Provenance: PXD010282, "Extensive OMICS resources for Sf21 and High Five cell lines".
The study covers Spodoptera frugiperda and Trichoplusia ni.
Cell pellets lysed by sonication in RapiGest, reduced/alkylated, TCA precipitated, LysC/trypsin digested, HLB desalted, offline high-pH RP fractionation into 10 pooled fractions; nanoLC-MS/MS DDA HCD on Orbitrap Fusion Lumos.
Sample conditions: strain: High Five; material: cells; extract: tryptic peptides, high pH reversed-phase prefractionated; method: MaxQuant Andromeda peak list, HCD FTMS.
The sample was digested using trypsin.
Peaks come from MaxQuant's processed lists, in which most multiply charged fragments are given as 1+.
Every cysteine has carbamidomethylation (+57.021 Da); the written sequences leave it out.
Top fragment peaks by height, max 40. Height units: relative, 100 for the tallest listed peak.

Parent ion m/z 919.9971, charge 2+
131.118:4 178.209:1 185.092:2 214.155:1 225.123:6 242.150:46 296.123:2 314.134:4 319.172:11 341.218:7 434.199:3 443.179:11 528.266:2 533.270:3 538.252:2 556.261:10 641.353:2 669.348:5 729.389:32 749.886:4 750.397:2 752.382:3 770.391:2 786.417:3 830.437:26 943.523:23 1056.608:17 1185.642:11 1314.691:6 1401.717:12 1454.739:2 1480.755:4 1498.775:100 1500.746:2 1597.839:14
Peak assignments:
319.172 → y3 +SGR
434.199 → y4 +D
533.270 → y5 +V
729.389 → y7 +PV
830.437 → y8 +T
943.523 → y9 +L
1056.608 → y10 +L
1185.642 → y11 +E
1314.691 → y12 +E
1401.717 → y13 +S
1498.775 → y14 +P
749.886 → y14++
1597.839 → y15 +V
242.150 → b2 +IQ
341.218 → b3 +V
1480.755 → y14-H2O
225.123 → b2-NH3
214.155 → a2
185.092 → internal-PS
296.123 → internal-PSE-H2O
314.134 → internal-PSE
443.179 → internal-PSEE
556.261 → internal-PSEEL
669.348 → internal-PSEELL
Candidates:
1. IQVPSEELLTPVVDSGR 0.99
Mods: none
Molecular formula: C80H135N21O28
Mass error: +0.6 ppm
Backbone bonds with an ion: 12 of 16
Protein: USP6 N-terminal-like protein isoform X1 (LOC113494022, A0A7E5VHZ5)
Location: 581-597
Species: Trichoplusia ni
Measured neutral mass: 1837.980 Da